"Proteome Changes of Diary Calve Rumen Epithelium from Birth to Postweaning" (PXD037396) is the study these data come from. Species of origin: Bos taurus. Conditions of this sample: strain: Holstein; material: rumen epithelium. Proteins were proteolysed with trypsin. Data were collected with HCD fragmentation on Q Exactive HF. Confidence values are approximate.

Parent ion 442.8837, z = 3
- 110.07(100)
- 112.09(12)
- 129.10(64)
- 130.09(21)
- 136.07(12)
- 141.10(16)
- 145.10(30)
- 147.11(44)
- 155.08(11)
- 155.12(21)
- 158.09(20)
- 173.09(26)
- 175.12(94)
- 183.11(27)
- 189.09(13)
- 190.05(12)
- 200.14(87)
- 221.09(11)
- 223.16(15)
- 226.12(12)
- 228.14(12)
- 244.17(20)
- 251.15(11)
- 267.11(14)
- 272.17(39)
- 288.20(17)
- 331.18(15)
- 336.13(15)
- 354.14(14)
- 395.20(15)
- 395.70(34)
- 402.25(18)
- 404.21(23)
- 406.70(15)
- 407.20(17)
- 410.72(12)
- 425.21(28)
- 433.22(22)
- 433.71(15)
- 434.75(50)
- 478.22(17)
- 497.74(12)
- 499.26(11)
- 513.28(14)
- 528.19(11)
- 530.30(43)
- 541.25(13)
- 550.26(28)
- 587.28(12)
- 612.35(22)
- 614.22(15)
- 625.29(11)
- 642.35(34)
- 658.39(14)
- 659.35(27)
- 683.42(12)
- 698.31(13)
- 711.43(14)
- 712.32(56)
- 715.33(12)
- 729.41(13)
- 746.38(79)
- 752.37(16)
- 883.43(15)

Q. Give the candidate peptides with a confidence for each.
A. NLSEHSEQNLR 99%

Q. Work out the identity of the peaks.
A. 175.12 = y1 +R, 288.20 = y2 +L, 402.25 = y3 +N, 530.30 = y4 +Q, 659.35 = y5 +E, 746.38 = y6 +S, 883.43 = y7 +H, 550.26 = y9++ +SE, 228.14 = b2 +NL, 158.09 = y1-NH3, 513.28 = y4-NH3, 433.22 = y7-H2O++, 433.71 = y7-NH3++, 497.74 = y8-H2O++, 541.25 = y9-H2O++, 200.14 = a2, 336.13 = int. SEH-H2O, 354.14 = int. SEH, 110.07 = immonium H, 112.09 = immonium R-NH3

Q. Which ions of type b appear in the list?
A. b2.

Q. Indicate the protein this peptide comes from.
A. TMX4 protein (TMX4, A6H732), residues 222 to 232.

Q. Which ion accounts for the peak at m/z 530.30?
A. m/z: 530.30 | Ion: y4 | Description: the last 4 residues (QNLR), charge 1+